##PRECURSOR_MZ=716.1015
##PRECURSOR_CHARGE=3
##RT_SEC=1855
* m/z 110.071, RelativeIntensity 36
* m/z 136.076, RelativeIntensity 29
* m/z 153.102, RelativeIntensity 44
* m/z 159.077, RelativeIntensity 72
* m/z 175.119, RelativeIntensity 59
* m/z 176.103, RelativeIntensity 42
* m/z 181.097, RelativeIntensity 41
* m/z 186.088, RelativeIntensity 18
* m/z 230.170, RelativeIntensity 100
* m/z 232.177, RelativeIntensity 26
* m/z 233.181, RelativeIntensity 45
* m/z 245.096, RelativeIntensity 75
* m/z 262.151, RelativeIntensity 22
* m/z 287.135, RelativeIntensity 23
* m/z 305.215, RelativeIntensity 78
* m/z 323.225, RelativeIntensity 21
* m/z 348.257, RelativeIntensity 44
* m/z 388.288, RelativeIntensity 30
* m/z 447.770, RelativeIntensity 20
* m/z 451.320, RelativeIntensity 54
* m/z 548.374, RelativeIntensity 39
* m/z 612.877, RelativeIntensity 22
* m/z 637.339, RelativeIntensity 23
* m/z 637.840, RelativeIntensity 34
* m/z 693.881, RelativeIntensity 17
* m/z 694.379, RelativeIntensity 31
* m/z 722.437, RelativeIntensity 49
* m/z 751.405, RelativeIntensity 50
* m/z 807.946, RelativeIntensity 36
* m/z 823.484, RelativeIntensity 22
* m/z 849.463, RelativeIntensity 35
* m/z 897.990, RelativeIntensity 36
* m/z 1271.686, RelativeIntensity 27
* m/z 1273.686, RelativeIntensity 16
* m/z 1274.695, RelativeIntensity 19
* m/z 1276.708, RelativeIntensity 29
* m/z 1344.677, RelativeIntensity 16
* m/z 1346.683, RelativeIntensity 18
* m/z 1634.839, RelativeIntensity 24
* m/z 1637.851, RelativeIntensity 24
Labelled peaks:
* 305.215 = tag ion
* 451.320 = y1
* 612.877 = b6²⁺
* 722.437 = y4
* 823.484 = y5
Top hit: (tmtpro)-SGEK(tmtpro)ITVTPSSK(tmtpro)
ID confidence: probable
Mods: a TMTpro tag on the N-terminus, a TMTpro tag on K4 and a TMTpro tag on K12; Chemical formula: C76[13C]21H167N17[15N]6O29; Explained intensity: 16%; Bond coverage: 4 of 11; Order taken from the database: S1-T6, P9-S11

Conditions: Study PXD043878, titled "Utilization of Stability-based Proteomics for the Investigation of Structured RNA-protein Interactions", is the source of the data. The sample material stems from Homo sapiens. Experimental condition: strain: LNCaP; material: nuclear lysate. Proteins were proteolysed with trypsin. MS instrument: Orbitrap Exploris 480 | fragmentation: HCD.